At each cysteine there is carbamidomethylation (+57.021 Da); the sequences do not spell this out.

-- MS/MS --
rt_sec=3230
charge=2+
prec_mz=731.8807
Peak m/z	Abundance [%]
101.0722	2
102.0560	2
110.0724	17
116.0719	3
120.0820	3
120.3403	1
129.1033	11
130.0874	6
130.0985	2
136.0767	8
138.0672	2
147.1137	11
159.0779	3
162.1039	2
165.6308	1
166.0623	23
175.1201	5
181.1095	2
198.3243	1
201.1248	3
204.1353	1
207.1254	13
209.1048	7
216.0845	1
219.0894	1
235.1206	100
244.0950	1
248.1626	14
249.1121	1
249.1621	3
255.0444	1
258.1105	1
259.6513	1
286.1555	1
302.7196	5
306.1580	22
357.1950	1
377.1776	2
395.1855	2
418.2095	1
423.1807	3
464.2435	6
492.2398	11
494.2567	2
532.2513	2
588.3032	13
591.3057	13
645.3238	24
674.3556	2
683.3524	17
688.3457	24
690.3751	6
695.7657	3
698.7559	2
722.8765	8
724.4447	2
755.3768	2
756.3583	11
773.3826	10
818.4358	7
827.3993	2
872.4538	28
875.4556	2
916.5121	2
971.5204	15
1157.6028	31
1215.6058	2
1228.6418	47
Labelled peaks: 147.1137 y1 +K | 248.1626 y2 +T | 588.3032 y6 | 645.3238 y7 +G | 773.3826 y8 +Q | 872.4538 y9 +V | 971.5204 y10 +V | 1157.6028 y11 +W | 1228.6418 y12 +A | 683.3524 y13(2+) +H | 235.1206 b2 +PH | 306.1580 b3 +A | 492.2398 b4 +W | 591.3057 b5 +V | 690.3751 b6 +V | 818.4358 b7 +Q | 875.4556 b8 +G | 1215.6058 b12 | 129.1033 y1-H2O | 130.0874 y1-NH3 | 755.3768 y8-H2O | 756.3583 y8-NH3 | 207.1254 a2 | 464.2435 a4 | 722.8765 p-H2O(2+) | 181.1095 int HA-CO | 209.1048 int HA | 244.0950 int GGE | 286.1555 int WV | 357.1950 int AWV | 395.1855 int HAW | 494.2567 int HAWV | 101.0722 imm Q | 102.0560 imm E | 110.0724 imm H
Candidate: PHAWVVQGPGGETK
Reliability: 0.99
PTMs: none; Formula: C66H99N19O19; Calculated monoisotopic mass: 1461.7365 Da; Mass error: +7.1 ppm; Explained intensity: 80%; Bonds covered: 10 of 13; Source protein: Envoplakin (EVPL, Q92817); Residues: 445-458; Species: Homo sapiens; Observed mass: 1461.747 Da; Residues whose order the peaks leave open: P9-E12

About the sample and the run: The sample material stems from Homo sapiens. The method of fragmentation was HCD.